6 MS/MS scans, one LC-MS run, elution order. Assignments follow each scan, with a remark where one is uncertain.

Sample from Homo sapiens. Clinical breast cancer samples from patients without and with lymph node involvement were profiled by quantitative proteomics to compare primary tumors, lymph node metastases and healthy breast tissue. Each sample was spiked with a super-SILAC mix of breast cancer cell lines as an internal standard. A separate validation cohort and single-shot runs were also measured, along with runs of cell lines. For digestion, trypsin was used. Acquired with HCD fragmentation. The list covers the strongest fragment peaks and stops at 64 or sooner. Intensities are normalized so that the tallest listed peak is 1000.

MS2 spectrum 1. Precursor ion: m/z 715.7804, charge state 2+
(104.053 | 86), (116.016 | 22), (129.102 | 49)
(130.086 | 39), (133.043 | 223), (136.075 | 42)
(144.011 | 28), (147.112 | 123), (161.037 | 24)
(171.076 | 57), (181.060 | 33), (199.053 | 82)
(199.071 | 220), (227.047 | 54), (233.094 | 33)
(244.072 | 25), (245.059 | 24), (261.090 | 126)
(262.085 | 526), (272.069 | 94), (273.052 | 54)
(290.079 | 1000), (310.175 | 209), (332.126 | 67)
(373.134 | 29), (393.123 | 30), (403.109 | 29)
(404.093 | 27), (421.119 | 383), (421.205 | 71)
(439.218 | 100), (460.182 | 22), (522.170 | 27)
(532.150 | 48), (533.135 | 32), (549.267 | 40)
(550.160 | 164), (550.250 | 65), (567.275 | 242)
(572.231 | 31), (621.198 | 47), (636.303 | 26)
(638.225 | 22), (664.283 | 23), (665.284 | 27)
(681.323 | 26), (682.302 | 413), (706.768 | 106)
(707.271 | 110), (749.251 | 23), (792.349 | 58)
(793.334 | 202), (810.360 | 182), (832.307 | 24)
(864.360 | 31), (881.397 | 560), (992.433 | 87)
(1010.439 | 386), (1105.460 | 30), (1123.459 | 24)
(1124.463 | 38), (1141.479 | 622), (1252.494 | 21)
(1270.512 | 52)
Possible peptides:
* C(cam)EMEAQN(deam)QEYK - high
Fragment assignments: M immonium at 104.05; y1-H2O at 129.10; y1-NH3 at 130.09; a1 at 133.04; Y immonium at 136.08; y1 at 147.11; internal-EM-CO at 233.09; internal-EM at 261.09; a2 at 262.09; b2-H2O at 272.07; b2 at 290.08; y2 at 310.18; internal-MEA at 332.13; internal-N(deam)QE at 373.13; a3 at 393.12; b3-H2O at 403.11; b3 at 421.12; y3-H2O at 421.21; y3 at 439.22; internal-MEAQ at 460.18; a4 at 522.17; b4-H2O at 532.15; y4-H2O at 549.27; b4 at 550.16; y4-NH3 at 550.25; y4 at 567.28; b5 at 621.20; y5 at 682.30; precursor-H2O^2 at 706.77; precursor-NH3^2 at 707.27; b6 at 749.25; y6-H2O at 792.35; y6-NH3 at 793.33; y6 at 810.36; y7 at 881.40; y8-H2O at 992.43; y8 at 1010.44; y9-H2O at 1123.46; y9-NH3 at 1124.46; y9 at 1141.48; y10 at 1270.51

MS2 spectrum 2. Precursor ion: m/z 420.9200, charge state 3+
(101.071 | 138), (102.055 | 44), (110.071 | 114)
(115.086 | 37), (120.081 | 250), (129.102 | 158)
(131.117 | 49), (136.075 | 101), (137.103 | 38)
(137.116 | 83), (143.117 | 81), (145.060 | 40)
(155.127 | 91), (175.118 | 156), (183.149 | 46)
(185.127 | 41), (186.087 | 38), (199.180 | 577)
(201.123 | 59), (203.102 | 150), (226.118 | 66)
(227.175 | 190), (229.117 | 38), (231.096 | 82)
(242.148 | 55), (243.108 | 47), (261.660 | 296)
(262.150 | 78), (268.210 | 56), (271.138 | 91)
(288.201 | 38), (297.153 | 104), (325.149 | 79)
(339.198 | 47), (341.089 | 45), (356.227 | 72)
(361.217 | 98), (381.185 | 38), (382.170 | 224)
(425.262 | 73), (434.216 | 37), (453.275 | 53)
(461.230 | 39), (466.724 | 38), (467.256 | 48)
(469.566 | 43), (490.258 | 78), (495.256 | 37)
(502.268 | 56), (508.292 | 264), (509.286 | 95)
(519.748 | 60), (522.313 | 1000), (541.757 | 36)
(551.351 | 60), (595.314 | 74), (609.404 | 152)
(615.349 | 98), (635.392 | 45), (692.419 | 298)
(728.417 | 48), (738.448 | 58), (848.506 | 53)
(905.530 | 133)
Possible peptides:
* ILQGGVGIPHIR selected as M+1 - low
* ILQ(deam)GGVGIPHIR - very low
Fragment assignments, taking the likeliest candidate: Q immonium at 101.07; H immonium at 110.07; y1 at 175.12; internal-QG at 186.09; a2 at 199.18; b2 at 227.18; internal-LQ at 242.15; internal-QGG at 243.11; y4^2 at 261.66; internal-GGVG at 271.14; y2 at 288.20; y3 at 425.26; y4 at 522.31; y5 at 635.39; y6 at 692.42; b8 at 738.45; y8 at 848.51; y9 at 905.53

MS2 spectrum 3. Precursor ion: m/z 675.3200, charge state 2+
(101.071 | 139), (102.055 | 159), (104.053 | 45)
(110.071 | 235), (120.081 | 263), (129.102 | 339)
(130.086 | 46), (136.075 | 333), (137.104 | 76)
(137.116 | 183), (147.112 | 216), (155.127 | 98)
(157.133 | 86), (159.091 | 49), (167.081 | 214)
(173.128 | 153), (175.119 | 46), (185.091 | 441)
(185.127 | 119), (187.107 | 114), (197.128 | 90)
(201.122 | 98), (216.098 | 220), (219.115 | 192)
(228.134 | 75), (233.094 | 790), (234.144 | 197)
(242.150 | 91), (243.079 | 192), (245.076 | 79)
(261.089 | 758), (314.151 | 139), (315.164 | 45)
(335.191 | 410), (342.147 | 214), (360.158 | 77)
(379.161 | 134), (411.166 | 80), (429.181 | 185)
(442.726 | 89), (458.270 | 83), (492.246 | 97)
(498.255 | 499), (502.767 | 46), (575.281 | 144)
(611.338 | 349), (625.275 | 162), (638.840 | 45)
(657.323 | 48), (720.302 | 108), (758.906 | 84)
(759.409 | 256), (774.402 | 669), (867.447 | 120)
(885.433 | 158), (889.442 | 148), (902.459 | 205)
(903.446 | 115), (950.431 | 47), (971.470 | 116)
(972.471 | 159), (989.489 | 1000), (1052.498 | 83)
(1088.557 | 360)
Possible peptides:
* EMVSQYLYTSK selected as M+1 - fairly high
Fragment assignments: Q immonium at 101.07; a1 at 102.06; M immonium at 104.05; y1-H2O at 129.10; y1-NH3 at 130.09; Y immonium at 136.08; y1 at 147.11; internal-VS at 187.11; internal-SQ at 216.10; a2 at 233.09; y2 at 234.14; b2-H2O at 243.08; b2 at 261.09; internal-VSQ at 315.16; y3 at 335.19; b3-H2O at 342.15; b3 at 360.16; internal-SQY at 379.16; b4-H2O at 429.18; y7-H2O^2 at 442.73; internal-SQYL at 492.25; y4 at 498.26; y5 at 611.34; b6-H2O at 720.30; y6 at 774.40; y7-NH3 at 885.43; y7 at 902.46; y8-H2O at 971.47; y8-NH3 at 972.47; y8 at 989.49; y9 at 1088.56

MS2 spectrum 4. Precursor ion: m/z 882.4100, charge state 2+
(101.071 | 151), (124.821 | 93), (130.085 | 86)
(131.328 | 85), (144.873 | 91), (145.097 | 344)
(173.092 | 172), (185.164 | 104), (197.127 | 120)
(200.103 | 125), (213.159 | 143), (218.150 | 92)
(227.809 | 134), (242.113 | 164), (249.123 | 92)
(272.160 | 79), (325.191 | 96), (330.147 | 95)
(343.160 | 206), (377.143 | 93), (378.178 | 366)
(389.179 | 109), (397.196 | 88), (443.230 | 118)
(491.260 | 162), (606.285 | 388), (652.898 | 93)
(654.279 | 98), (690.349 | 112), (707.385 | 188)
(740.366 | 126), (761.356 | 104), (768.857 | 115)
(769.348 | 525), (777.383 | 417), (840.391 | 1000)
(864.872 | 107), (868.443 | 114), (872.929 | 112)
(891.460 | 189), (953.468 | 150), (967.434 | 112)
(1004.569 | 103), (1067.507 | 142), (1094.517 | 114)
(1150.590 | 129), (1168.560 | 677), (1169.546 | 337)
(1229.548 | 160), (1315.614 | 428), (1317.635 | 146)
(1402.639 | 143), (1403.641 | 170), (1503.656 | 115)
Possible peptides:
* TASTSFTNIAYDLC(cam)AK selected as M+1 - medium
* TASTSFTN(deam)IAYDLC(cam)AK - very low
Fragment assignments, taking the likeliest candidate: y1-NH3 at 130.09; a2 at 145.10; b2 at 173.09; y2 at 218.15; b3-H2O at 242.11; internal-FT at 249.12; b4-H2O at 343.16; y3 at 378.18; y4 at 491.26; y5 at 606.29; y6 at 769.35; y7 at 840.39; y8 at 953.47; y9 at 1067.51; y10 at 1168.56; y11 at 1315.61; y12 at 1402.64; y12 M+1 at 1403.64

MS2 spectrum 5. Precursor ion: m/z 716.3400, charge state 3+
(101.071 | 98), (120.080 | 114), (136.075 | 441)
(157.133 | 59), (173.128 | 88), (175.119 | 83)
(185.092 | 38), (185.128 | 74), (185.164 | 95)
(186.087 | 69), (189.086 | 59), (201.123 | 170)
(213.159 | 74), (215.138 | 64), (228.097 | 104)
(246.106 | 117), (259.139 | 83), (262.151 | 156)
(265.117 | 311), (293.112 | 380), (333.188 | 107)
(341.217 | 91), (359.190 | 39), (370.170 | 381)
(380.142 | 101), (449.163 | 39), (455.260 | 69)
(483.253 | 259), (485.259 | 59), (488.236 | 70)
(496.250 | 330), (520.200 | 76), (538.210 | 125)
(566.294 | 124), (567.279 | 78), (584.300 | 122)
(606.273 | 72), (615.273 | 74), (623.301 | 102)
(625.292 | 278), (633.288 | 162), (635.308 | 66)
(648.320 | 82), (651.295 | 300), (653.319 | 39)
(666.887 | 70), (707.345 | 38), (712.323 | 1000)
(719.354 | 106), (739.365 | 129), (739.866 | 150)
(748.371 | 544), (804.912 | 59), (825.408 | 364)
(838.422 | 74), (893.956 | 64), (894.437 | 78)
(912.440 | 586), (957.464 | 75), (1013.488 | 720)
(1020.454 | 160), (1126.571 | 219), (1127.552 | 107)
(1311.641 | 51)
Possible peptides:
* YESSALPSGQLTSLSEYASR selected as M+1 - fairly high
Fragment assignments: Q immonium at 101.07; Y immonium at 136.08; internal-AL-CO at 157.13; internal-SL-CO at 173.13; y1 at 175.12; internal-PS at 185.09; internal-AL at 185.13; internal-GQ at 186.09; internal-TS at 189.09; internal-SL at 201.12; internal-LT at 215.14; internal-SSA-H2O at 228.10; internal-SSA at 246.11; y2 at 262.15; a2 at 265.12; b2 at 293.11; y3 at 333.19; internal-SSAL at 359.19; internal-PSGQ at 370.17; b3 at 380.14; b4-H2O at 449.16; internal-PSGQL at 483.25; y4 at 496.25; b5-H2O at 520.20; b5 at 538.21; internal-PSGQLT at 584.30; a6 at 623.30; y5 at 625.29; b6-H2O at 633.29; b6 at 651.30; y6 at 712.32; y14-H2O^2 at 739.37; y14-H2O^2 M+1 at 739.87; y14^2 at 748.37; y15^2 at 804.91; y7 at 825.41; y8-H2O at 894.44; y8 at 912.44; y9 at 1013.49; b10 at 1020.45; y10 at 1126.57; y12 at 1311.64

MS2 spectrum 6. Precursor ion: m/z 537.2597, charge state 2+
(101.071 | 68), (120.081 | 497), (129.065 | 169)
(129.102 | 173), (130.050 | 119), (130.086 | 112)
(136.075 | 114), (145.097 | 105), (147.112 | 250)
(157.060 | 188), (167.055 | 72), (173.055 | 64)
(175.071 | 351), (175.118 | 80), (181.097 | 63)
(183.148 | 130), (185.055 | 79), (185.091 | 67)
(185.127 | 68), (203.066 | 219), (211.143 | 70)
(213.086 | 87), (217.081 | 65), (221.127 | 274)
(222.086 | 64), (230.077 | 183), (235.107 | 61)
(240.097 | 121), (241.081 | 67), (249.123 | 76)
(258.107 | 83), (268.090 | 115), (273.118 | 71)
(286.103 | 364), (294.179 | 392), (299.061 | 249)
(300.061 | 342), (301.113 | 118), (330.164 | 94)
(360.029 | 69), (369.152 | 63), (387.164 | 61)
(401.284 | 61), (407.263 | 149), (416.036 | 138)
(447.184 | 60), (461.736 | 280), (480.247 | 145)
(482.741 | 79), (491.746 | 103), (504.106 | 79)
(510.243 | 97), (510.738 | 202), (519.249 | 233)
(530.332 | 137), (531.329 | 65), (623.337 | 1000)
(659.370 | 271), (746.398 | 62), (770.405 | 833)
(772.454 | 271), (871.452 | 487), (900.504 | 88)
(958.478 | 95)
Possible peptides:
* N(deam)STFSEIFK - high
Fragment assignments: F immonium at 120.08; y1-H2O at 129.10; y1-NH3 at 130.09; y1 at 147.11; a2 at 175.07; b2-H2O at 185.06; b2 at 203.07; internal-SE at 217.08; internal-TF-CO at 221.13; internal-FS at 235.11; internal-TF at 249.12; b3-H2O at 286.10; y2 at 294.18; internal-SEI at 330.16; y3 at 407.26; y5 at 623.34; y6 at 770.41; y7 at 871.45; y8 at 958.48